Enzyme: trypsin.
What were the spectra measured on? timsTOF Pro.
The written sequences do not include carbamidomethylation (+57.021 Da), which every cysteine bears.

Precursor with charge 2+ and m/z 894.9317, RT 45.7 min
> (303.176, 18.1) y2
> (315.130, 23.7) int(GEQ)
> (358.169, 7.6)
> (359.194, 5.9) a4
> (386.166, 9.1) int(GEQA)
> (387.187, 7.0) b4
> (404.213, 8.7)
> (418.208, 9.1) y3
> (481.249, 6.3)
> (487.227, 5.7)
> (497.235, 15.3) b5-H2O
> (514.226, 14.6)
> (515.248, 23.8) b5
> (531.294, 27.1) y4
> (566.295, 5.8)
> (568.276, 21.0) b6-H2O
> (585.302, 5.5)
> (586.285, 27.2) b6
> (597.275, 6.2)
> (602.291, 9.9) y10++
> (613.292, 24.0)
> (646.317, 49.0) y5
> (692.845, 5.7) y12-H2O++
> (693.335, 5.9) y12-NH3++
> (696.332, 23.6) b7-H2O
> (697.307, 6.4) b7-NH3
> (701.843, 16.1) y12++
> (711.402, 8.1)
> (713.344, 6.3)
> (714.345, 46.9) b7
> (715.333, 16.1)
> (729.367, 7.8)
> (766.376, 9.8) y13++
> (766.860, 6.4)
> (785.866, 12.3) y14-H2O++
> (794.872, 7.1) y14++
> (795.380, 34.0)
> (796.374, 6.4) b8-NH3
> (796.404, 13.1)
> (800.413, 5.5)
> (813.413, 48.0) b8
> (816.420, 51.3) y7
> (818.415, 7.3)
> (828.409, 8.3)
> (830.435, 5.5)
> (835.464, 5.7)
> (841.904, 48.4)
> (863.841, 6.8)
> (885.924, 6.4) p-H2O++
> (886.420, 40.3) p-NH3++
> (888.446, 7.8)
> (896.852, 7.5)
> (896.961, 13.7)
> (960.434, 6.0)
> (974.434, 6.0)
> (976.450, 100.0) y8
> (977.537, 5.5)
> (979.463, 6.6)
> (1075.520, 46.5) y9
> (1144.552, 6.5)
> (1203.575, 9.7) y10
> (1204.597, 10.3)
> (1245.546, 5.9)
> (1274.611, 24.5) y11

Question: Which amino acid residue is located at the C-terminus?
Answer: Arginine, symbol R.

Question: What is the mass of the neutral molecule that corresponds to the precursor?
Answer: That works out to 1787.849 Da: (m/z − 1.00728) × 2.

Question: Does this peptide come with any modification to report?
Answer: Modifications to report: none.

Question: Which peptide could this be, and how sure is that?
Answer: TVGEQAQVCGIDLDQR
Estimated probability: 99%
Other contenders: -

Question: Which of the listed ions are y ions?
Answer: y2, y3, y4, y5, y7, y8, y9, y10, y11, y12, y13 and y14.